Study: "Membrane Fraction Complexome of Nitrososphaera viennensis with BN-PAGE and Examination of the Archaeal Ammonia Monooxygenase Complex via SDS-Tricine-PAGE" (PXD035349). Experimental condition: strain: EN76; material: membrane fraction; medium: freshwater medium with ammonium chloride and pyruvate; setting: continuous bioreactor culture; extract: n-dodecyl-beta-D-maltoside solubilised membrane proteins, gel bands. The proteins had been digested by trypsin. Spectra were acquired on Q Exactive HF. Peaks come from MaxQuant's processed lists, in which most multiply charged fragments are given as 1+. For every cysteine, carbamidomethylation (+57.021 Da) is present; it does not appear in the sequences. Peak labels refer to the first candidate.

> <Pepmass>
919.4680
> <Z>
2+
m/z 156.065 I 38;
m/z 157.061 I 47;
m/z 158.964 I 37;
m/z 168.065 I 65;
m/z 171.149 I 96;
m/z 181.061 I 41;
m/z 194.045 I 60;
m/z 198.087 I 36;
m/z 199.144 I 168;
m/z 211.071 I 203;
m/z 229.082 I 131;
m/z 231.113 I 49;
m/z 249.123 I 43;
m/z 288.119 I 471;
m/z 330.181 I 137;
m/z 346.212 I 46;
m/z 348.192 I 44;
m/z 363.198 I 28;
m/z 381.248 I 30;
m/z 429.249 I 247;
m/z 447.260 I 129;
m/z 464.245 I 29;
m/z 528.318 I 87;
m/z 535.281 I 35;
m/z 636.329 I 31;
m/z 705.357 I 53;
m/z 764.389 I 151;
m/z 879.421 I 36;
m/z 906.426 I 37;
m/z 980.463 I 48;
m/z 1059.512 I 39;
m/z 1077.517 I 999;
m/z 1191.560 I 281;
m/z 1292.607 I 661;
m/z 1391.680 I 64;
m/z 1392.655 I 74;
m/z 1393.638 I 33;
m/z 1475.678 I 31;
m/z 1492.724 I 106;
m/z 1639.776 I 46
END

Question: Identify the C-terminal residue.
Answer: Arginine (R).

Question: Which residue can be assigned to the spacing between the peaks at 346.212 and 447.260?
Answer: That is a gap of 101.048, so it matches threonine (T) (residue mass 101.048).

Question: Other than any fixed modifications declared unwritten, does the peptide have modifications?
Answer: No, nothing to report.

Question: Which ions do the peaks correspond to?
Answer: 363.198 y3 +TSR, 464.245 y4 +T, 535.281 y5 +A, 636.329 y6 +T, 764.389 y7 +Q, 879.421 y8 +D, 980.463 y9 +T, 1077.517 y10 +P, 1191.560 y11 +N, 1292.607 y12 +T, 1391.680 y13 +V, 1492.724 y14 +T, 199.144 b2 +VV, 346.212 b3 +F, 447.260 b4 +T, 1059.512 y10-H2O, 429.249 b4-H2O, 528.318 b5-H2O, 171.149 a2, 231.113 internal FT-H2O, 249.123 internal FT, 330.181 internal VFT-H2O, 348.192 internal VFT

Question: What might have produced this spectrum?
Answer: VVFTVTNPTDQTATTSR, probability 0.99

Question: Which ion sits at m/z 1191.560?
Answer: At m/z 1191.560 the ion is y11, which denotes the last 11 residues (NPTDQTATTSR), charge 1+.

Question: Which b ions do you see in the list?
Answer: b2, b3 and b4.

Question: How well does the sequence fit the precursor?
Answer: Computed m/z 919.4682, giving -0.2 ppm error.